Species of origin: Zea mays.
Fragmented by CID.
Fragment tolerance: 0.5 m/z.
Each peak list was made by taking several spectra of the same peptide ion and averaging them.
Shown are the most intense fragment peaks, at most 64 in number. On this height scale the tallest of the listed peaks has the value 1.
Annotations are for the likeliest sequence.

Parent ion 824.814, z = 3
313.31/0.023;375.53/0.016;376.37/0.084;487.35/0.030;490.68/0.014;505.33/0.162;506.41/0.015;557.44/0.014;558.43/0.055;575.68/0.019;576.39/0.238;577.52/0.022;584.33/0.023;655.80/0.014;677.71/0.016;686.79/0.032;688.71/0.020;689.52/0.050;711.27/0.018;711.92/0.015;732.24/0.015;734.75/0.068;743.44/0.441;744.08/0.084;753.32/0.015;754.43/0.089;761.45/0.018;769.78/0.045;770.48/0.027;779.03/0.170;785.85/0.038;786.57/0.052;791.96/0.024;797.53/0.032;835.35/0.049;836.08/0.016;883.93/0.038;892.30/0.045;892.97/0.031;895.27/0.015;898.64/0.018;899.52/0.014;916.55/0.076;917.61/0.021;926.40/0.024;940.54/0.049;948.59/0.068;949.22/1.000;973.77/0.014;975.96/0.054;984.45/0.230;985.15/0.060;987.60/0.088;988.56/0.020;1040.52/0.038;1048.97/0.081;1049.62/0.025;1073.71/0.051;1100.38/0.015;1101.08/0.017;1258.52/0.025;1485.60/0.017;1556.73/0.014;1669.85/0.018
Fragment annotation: b17++ = 949.22, b13++ = 743.44, y3 = 576.39, b18++ = 984.45, b14++ = 779.03, y2 = 505.33, b6 = 754.43, y7 = 987.60, y1 = 376.37, b19++ = 1048.97, y3-H2O = 558.43, y5-NH3 = 786.57, b9 = 1073.71, y4 = 689.52, b15++ = 835.35, a7 = 797.53, y2-H2O = 487.35, b4 = 584.33, y3 M+1 = 577.52, y7 M+1 = 988.56, y2 M+1 = 506.41
Sequences that fit:
- [TMT6plex]-IGLAGLATM[Oxidation]GQNLALNIAEK[TMT6plex] (confidence 0.99)
Elemental formula: C103[13C]8H192N26[15N]2O32S | Calculated monoisotopic mass: 2471.4187 Da | Cleavages seen: 10 of 19 | Residues the ladder does not order: I1-A4, G5-L6, A7-M9, G10-L13